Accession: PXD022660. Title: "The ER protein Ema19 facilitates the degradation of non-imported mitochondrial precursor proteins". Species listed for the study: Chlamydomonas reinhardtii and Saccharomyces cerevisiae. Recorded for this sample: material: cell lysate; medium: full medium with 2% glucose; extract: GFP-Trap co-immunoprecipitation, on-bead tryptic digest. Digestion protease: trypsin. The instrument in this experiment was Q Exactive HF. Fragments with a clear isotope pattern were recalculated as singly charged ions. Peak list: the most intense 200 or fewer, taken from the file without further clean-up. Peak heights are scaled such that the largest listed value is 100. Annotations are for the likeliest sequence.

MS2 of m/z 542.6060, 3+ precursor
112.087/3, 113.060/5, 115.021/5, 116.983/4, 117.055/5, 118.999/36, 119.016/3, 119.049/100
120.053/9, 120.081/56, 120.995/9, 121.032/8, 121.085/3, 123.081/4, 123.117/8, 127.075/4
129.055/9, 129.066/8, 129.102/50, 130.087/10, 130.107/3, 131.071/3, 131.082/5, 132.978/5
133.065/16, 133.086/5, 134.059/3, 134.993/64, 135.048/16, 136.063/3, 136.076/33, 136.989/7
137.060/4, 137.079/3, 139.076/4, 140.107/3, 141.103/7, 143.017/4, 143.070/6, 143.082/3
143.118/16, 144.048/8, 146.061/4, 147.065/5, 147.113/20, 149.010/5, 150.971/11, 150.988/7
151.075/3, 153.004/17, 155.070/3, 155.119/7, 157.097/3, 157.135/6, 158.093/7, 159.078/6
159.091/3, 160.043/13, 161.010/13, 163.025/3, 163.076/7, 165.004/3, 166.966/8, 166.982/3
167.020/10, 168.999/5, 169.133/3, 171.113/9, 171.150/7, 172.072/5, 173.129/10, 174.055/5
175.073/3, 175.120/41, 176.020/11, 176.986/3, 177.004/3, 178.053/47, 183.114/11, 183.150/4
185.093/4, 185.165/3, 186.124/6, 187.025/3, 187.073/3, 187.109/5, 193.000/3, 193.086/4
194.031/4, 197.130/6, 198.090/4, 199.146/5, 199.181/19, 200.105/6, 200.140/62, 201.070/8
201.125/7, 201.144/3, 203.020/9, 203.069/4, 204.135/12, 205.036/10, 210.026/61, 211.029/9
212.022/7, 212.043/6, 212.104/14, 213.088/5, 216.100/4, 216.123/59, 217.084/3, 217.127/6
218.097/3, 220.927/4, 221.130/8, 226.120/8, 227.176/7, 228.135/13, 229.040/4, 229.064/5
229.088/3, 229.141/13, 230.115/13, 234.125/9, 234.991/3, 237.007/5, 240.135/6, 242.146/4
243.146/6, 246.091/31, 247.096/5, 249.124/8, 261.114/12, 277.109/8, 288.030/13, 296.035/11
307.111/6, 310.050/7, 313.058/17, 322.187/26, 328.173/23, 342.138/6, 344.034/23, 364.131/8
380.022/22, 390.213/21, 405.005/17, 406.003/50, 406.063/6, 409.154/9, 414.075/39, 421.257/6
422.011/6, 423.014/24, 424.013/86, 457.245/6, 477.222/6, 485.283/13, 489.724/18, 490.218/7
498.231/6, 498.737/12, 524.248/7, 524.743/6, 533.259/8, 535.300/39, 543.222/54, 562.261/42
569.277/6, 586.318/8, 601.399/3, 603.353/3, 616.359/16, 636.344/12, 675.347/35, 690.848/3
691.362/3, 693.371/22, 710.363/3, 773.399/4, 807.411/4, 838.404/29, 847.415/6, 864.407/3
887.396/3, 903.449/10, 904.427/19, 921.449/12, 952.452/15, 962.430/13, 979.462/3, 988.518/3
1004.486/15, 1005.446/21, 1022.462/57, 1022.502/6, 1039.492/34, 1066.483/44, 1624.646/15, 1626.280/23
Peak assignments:
175.120 → y1 +R
322.187 → y2 +F
421.257 → y3 +V
535.300 → y4 +N
636.344 → y5 +T
693.371 → y6 +G
807.411 → y7 +N
921.449 → y9 +GG
1022.502 → y10 +T
228.135 → b2 +NI
457.245 → b4 +QT
158.093 → y1-NH3
847.415 → y8-NH3
903.449 → y9-H2O
904.427 → y9-NH3
1004.486 → y10-H2O
690.848 → y13-H2O²⁺
200.140 → a2
112.087 → Imm-R-NH3
120.081 → Imm-F
121.085 → Imm-F M+1
201.144 → a2 M+1
Putative peptide: NIQTFTGGNGTNVFR (confidence 0.99)
Elemental formula: C70H108N22O23; Calculated monoisotopic mass: 1624.7958 Da; Intensity explained: 15%; Cleavages seen: 11 of 14; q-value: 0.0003; Source protein: Uncharacterized GTP-binding protein YGR210C (YGR210C, P42942); Protein's organism: Saccharomyces cerevisiae; Precursor neutral mass: 1624.796 Da; Order taken from the database: N1-I2, Q3-T4